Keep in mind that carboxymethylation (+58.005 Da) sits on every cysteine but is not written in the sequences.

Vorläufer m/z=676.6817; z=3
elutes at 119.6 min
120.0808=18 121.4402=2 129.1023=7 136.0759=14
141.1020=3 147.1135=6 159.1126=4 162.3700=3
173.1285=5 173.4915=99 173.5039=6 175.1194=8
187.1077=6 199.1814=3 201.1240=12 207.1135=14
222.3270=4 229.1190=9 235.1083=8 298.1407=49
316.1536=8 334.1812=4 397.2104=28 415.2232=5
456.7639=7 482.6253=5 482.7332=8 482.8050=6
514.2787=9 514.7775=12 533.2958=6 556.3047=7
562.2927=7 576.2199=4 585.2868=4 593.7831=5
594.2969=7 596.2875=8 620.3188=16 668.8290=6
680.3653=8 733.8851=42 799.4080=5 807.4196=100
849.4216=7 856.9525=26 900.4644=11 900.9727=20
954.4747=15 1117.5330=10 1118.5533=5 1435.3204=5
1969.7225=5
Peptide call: [Formyl]-SISVFINPDDVTRPHFR, probability 0.80; else S[Formyl]ISVFINPDDVTRPHFR, probability 0.10
Measured neutral mass: 2027.023 Da
Assignments under the best match: 807.4196 = y13²⁺; 298.1407 = b3-H2O; 733.8851 = y12²⁺; 397.2104 = b4-H2O; 856.9525 = y14²⁺; 900.9727 = y15²⁺+i; 120.0808 = Imm-F; 620.3188 = y10²⁺; 201.1240 = a2; 900.4644 = y15²⁺; 229.1190 = b2; 514.2787 = y8²⁺; 175.1194 = y1; 316.1536 = b3; 556.3047 = y4; 562.2927 = b5; 456.7639 = y7²⁺; 187.1077 = internal-SV; 668.8290 = y11-NH3²⁺; 415.2232 = b4; 334.1812 = internal-SVF; 159.1126 = internal-SV-CO

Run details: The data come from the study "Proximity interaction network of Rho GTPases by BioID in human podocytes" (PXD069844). The sample comes from Homo sapiens. The sample: material: immortalized podocytes, streptavidin pulldown; treatment: BioID bait Cdc42; genotype: wild type. The digestion used trypsin. Acquisition was done on Orbitrap Fusion.